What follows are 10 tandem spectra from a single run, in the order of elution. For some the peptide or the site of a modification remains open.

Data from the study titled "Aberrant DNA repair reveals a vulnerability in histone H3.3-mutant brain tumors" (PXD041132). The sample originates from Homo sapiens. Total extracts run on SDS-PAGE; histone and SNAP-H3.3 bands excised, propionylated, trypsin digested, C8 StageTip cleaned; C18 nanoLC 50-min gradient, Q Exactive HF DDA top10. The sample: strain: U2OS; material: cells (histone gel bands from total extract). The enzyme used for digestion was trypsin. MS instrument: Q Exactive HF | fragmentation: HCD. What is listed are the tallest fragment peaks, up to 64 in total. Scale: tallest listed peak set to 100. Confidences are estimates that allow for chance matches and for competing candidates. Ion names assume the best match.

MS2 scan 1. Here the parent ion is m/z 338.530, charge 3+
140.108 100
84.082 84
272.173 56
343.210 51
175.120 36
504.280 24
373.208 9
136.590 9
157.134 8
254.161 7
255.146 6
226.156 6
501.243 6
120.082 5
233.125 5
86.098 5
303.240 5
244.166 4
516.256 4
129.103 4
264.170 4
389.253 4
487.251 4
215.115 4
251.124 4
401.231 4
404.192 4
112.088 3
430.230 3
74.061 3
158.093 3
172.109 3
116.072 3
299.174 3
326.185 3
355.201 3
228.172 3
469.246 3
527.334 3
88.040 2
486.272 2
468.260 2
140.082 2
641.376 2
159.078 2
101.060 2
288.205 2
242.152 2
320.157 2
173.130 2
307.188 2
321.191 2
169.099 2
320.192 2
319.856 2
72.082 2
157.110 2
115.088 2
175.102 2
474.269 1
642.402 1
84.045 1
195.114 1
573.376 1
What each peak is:
mz,ion
272.17,y2
343.21,y3
175.12,y1
373.21,b3
136.59,y2++
157.13,a1
254.16,y2-H2O
255.15,y2-NH3
244.17,a2
264.17,y4++
487.25,b5
112.09,immonium R-NH3
430.23,b4
74.06,immonium T
158.09,y1-NH3
172.11,y3++
299.17,int(GGK[+56.0262])
326.19,y3-NH3
355.20,b3-H2O
469.25,b5-H2O
527.33,y4
641.38,y6
321.19,y6++
157.11,y1-H2O
Peptide: K[+56.0262]STGGK[+56.0262]APR, low, 55%; or [+56.0262]-KSTGGK[+56.0262]APR, very low, 25%
The fragments leave the site open.
Neutral mass: 1012.568 Da

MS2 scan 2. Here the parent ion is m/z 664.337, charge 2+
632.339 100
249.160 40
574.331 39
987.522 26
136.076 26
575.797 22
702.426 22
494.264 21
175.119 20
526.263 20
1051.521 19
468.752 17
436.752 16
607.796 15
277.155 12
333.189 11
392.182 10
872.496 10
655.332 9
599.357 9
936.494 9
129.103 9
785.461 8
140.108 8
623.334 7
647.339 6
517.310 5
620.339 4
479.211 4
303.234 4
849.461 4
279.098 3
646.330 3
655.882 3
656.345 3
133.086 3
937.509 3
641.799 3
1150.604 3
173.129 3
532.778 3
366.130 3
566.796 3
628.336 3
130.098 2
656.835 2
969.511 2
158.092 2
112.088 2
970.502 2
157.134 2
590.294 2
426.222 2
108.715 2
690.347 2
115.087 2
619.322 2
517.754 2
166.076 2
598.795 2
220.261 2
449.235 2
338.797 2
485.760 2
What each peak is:
mz,ion
632.34,p-CH4SO++
249.16,a2
574.33,y5
987.52,y9-CH4SO
136.08,immonium Y
575.80,y10-CH4SO++
702.43,y6
494.26,y9-CH4SO++
175.12,y1
526.26,y9++
1051.52,y9
468.75,y8++
436.75,y8-CH4SO++
607.80,y10++
277.16,b2
333.19,y3
392.18,b3
872.50,y8-CH4SO
655.33,p-H2O++
936.49,y8
785.46,y7-CH4SO
517.31,y4
479.21,b4
849.46,y7
279.10,int(YD)
366.13,int(YDS)
158.09,y1-NH3
112.09,immonium R-NH3
690.35,b6-CH4SO
517.75,b9-H2O++
598.80,y10-H2O++
Peptide: LYDSM[+15.9949]KGK[+56.0262]GTR, fairly high, 90%
Modified residues: oxidation on M5 and propionylation on K8
Molecular formula: C56H94N16O19S
Bond coverage: 9 of 10
Neutral mass: 1326.659 Da

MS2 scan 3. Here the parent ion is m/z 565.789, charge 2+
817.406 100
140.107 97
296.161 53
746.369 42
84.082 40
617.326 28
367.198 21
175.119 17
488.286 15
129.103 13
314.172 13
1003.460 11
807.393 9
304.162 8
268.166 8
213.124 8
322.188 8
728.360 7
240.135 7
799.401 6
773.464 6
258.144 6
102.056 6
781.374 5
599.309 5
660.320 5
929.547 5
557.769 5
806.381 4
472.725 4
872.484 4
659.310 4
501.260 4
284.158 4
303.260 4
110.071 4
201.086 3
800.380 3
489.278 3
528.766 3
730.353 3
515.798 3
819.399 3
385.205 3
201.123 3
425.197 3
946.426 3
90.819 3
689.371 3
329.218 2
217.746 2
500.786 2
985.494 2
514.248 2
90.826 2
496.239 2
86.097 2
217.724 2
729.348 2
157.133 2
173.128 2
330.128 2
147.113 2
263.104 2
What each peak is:
mz,ion
817.41,y6
296.16,b2-H2O
746.37,y5
617.33,y4
367.20,b3-H2O
175.12,y1
488.29,y3
314.17,b2
304.16,y2
728.36,y5-H2O
799.40,y6-H2O
102.06,a1
201.09,int(AE)
800.38,y6-NH3
385.21,b3
514.25,b4
496.24,b4-H2O
729.35,y5-NH3
330.13,int(AEE)
Peptide: EK[+56.0262]AEEK[+56.0262]ER, fairly high, 90%
Modified residues: propionylation on K2 and propionylation on K6
Molecular formula: C47H79N13O19
Bond coverage: 6 of 7
Neutral mass: 1129.563 Da

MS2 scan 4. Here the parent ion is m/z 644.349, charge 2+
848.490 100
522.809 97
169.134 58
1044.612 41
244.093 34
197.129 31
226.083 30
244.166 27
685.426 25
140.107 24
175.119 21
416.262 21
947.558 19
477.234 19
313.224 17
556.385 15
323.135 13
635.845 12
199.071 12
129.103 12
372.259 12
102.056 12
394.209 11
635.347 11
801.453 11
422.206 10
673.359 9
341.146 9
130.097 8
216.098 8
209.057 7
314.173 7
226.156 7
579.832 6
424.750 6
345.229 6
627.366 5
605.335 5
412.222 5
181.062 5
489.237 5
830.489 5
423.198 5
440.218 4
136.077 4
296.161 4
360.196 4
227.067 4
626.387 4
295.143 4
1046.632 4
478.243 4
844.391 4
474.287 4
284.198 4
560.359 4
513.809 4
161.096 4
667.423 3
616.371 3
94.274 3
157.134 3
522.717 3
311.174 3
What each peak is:
mz,ion
848.49,y6
522.81,y8++
169.13,int(PV-CO)
1044.61,y8
244.09,b2
197.13,int(PV)
226.08,b2-H2O
244.17,y2
685.43,y5
947.56,y7
477.23,int(YEK[+56.0262])
313.22,int(K[+56.0262]K)
556.39,y4
323.14,b3-H2O
635.85,p-NH3++
129.10,y1-H2O
372.26,y3
102.06,a1
635.35,p-H2O++
801.45,int(PVYEK[+56.0262]K)
422.21,b4-H2O
673.36,int(PVYEK[+56.0262])
341.15,b3
216.10,a2
314.17,int(EK[+56.0262])
226.16,y2-H2O
579.83,y9++
424.75,y6++
605.34,int(YEK[+56.0262]K)
412.22,a4
489.24,int(PVYE)
440.22,b4
136.08,immonium Y
296.16,int(EK[+56.0262]-H2O)
360.20,int(PVY)
227.07,b2-NH3
474.29,y7++
513.81,y8-H2O++
311.17,int(NPV)
Peptide: ENPVYEK[+56.0262]KPK, fairly high, 85%
Modified residues: propionylation on K7
Molecular formula: C59H94N14O18
Bond coverage: 8 of 9
Neutral mass: 1286.683 Da

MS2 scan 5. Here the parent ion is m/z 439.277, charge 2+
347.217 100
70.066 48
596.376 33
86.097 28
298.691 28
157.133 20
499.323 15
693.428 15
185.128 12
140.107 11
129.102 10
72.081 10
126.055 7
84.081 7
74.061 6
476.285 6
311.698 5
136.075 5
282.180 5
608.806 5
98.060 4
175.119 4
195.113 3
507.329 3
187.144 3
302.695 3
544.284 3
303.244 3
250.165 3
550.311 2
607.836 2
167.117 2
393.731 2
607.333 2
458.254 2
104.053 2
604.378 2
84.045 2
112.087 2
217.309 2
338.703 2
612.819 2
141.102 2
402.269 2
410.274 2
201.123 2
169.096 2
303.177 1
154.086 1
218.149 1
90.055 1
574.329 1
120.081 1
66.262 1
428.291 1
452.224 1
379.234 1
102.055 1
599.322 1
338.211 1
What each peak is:
mz,ion
347.22,y6++
70.07,immonium P
596.38,y5
86.10,immonium L/I
298.69,y5++
157.13,a2
499.32,y4
693.43,y6
185.13,b2
84.08,immonium K-NH3
476.29,b5
282.18,b3
195.11,int(PP)
507.33,int(PPK[+56.0262]K)
250.17,y4++
167.12,b2-H2O
604.38,int(PPPK[+56.0262]K)
338.70,y6-NH3++
141.10,int(AP-CO)
402.27,y3
410.27,int(PK[+56.0262]K)
201.12,y2-NH3
169.10,int(AP)
218.15,y2
90.06,y1
379.23,b4
Peptide: LAPPPK[+56.0262]KA, medium, 70%; or LAPPPKK[+56.0262]A, very low, 20%
The fragments leave the site open.
Neutral mass: 876.539 Da

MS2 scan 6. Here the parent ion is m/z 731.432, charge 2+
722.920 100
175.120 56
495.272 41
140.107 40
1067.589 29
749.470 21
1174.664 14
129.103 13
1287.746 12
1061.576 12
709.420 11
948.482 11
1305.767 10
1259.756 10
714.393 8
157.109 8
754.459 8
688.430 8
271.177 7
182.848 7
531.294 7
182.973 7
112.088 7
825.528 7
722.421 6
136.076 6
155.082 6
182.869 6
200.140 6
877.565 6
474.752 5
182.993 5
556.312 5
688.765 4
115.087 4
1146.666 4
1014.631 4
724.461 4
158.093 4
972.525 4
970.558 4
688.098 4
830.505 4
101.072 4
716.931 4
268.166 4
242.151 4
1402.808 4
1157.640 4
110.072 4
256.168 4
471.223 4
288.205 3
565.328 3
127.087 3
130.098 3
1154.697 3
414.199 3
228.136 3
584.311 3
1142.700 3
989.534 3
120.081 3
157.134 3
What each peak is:
mz,ion
722.92,p-NH3++ iso1
175.12,y1
749.47,y7
157.11,y1-H2O
271.18,a3
112.09,immonium R-NH3
722.42,p-NH3++
877.57,y8
556.31,a6
158.09,y1-NH3
242.15,b2
471.22,b5
414.20,b4
584.31,b6
157.13,a1
Peptide: K[+56.0262]GGDGIKPPPIIGR at M+1, low, 40%; or RTVLPEFLAFLR, very low, 5%
Another sequence also explains some of the peaks.
Neutral mass: 1460.849 Da (M+1 peak)

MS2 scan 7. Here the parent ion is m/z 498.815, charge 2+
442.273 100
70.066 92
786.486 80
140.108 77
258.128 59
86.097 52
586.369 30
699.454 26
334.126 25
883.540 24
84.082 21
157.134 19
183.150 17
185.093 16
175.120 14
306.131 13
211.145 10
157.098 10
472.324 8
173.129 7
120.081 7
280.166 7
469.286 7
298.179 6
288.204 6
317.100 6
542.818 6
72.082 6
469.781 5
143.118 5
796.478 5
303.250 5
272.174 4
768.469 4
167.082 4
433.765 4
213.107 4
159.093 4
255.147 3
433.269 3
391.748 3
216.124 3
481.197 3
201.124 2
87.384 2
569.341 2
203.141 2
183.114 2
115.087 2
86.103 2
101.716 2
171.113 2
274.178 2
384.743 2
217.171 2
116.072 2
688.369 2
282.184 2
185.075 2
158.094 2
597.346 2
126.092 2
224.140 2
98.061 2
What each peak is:
mz,ion
442.27,y7++
70.07,immonium P
786.49,y6
86.10,immonium L/I
586.37,y4
699.45,y5
883.54,y7
183.15,a2
185.09,int(PS)
175.12,y1
211.15,b2
157.10,int(PS-CO)
472.32,y3
173.13,int(SL-CO)
280.17,b3-H2O
298.18,b3
288.20,y2
768.47,y6-H2O
167.08,int(PS-H2O)
433.77,y7-NH3++
433.27,y7-H2O++
201.12,int(SL)
569.34,y4-NH3
183.11,int(SL-H2O)
384.74,y6-H2O++
158.09,y1-NH3
Peptide: LPSLNK[+56.0262]LR, fairly high, 90%
Modified residues: propionylation on K6
Molecular formula: C45H81N13O12
Bond coverage: 7 of 7
Neutral mass: 995.615 Da

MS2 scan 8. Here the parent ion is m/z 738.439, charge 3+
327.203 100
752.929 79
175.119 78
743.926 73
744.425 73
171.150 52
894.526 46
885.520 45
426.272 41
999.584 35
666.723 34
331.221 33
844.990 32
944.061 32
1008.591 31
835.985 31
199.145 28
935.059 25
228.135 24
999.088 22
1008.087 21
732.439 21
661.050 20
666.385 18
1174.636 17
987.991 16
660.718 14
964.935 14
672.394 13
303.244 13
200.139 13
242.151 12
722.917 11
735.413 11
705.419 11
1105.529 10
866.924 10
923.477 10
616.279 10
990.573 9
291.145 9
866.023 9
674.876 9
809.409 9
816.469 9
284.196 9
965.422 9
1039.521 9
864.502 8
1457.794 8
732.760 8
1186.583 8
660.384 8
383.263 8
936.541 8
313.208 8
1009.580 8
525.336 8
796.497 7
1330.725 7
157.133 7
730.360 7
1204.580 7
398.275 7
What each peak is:
mz,ion
327.20,b3
752.93,y12++
175.12,y1
743.93,y12-H2O++
744.43,y12-H2O++ iso1
171.15,a2
894.53,y14++
885.52,y14-H2O++
426.27,b4
999.58,y16-NH3++
331.22,y2
844.99,y13++
944.06,y15++
1008.59,y16++ iso1
835.99,y13-H2O++
199.15,b2
935.06,y15-H2O++
228.14,int(VQ)
999.09,y16-H2O++
1008.09,y16++
732.44,p-H2O+++
672.39,y16+++
200.14,int(VQ-CO)
705.42,y17+++
284.20,int(VK[+56.0262])
732.76,p-NH3+++
383.26,int(VVK[+56.0262])
313.21,y2-H2O
525.34,b5
398.28,a4
Peptide: VVQVVK[+56.0262]PHTPLIRFPDRR, low, 40%
Neutral mass: 2212.295 Da

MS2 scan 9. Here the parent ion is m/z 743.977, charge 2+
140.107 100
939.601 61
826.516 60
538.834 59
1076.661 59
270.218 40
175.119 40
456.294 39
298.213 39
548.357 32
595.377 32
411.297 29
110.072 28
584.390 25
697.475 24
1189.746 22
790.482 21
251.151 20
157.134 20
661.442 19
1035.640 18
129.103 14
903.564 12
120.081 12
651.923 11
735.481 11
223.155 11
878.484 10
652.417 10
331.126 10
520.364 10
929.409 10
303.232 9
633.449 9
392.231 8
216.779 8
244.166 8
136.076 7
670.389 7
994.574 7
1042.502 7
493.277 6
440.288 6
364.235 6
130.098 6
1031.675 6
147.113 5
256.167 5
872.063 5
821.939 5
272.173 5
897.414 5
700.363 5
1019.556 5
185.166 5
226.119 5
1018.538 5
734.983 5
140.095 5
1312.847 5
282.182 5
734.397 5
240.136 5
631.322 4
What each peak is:
mz,ion
939.60,y8
826.52,y7
538.83,y9++
1076.66,y9
270.22,a2
175.12,y1
456.29,y4
298.21,b2
548.36,b4
595.38,y10++
411.30,b3
110.07,immonium H
584.39,y5
697.48,y6
1189.75,y10
790.48,b6
251.15,int(IH)
157.13,a1
661.44,b5
903.56,b7
651.92,y11++
223.16,int(IH-CO)
520.36,a4
633.45,a5
493.28,int(IHLE)
364.24,int(LIH)
1312.85,b11
282.18,int(PAI)
Peptide: K[+56.0262]LIHLEIKPAIR, fairly high, 90%
Modified residues: propionylation on K1
Molecular formula: C70H123N19O16
Bond coverage: 9 of 11
Neutral mass: 1485.939 Da

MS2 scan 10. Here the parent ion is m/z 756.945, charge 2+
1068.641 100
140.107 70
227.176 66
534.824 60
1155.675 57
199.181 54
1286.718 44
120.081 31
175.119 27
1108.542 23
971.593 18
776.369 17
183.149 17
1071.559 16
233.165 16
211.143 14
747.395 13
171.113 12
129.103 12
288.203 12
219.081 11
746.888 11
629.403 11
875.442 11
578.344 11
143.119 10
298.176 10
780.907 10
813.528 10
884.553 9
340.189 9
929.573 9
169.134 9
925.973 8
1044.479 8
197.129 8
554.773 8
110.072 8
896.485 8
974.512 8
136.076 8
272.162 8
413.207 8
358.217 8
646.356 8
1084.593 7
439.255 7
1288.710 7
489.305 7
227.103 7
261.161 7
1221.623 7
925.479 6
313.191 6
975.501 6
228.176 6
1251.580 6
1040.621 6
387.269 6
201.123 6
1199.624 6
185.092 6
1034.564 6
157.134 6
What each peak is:
mz,ion
1068.64,y9
227.18,b2
534.82,y9++
1155.68,y10
199.18,a2
1286.72,y11
175.12,y1
971.59,y8
288.20,y2
219.08,int(MS)
629.40,y5
578.34,y10++
813.53,y6
884.55,y7
358.22,b3
387.27,y3
185.09,int(SP)
Peptide: ILMSPSAK[+56.0262]ELVLR, fairly high, 90%
Modified residues: propionylation on K8
Molecular formula: C68H121N17O19S
Bond coverage: 10 of 12
Neutral mass: 1511.875 Da